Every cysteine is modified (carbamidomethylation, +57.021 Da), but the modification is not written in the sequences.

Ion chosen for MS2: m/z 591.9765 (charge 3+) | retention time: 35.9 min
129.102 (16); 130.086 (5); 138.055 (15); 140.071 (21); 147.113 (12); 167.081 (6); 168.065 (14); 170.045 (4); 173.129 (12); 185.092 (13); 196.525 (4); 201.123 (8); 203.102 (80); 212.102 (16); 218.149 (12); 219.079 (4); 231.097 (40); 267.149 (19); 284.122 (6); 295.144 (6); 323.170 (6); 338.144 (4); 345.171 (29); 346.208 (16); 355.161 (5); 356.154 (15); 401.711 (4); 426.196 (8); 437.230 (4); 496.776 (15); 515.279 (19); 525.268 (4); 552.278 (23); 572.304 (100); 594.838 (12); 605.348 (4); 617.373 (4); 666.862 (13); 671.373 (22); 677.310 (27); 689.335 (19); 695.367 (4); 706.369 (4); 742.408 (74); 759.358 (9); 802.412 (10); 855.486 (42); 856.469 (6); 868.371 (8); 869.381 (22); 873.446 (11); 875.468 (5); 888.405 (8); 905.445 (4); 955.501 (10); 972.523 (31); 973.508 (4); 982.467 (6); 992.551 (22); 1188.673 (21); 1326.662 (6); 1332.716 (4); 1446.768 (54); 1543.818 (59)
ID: TEPNGSPVHIAVPEGAAK - 99%
Calculated mass: 1772.9057 Da
Explained intensity: 68%
Bonds covered: 12 of 17
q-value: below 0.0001
From protein: Leukotriene A(4) hydrolase (SMACR_06601, A0A8S9A0U2)
Location: 137-154
Protein's organism: Sordaria macrospora
Matched peaks: 147.113: y1, 218.149: y2, 346.208: y4, 572.304: y6, 671.373: y7, 742.408: y8, 855.486: y9, 992.551: y10, 496.776: y10^2, 1188.673: y12, 594.838: y12^2, 1332.716: y14, 666.862: y14^2, 1446.768: y15, 1543.818: y16, 515.279: y16^3, 231.097: b2, 552.278: b11^2, 129.102: y1-H2O, 130.086: y1-NH3, 201.123: y2-NH3, 203.102: a2, 167.081: int(SP-H2O), 185.092: int(SP), 212.102: int(PN), 284.122: int(PEG), 355.161: int(PEGA), 356.154: int(PNGS), 426.196: int(PEGAA), 617.373: int(PVHIAV)

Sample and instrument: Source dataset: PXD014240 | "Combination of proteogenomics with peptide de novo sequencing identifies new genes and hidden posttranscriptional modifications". The biological source of the sample is Sordaria macrospora. Recorded for this sample: strain: R19027 (wild type); genotype: wild type; genome: PRJNA391581; material: mycelium; time: 7 days; medium: BMM liquid medium; method: trypsin digestion, pH 8. Protease for the digest: trypsin.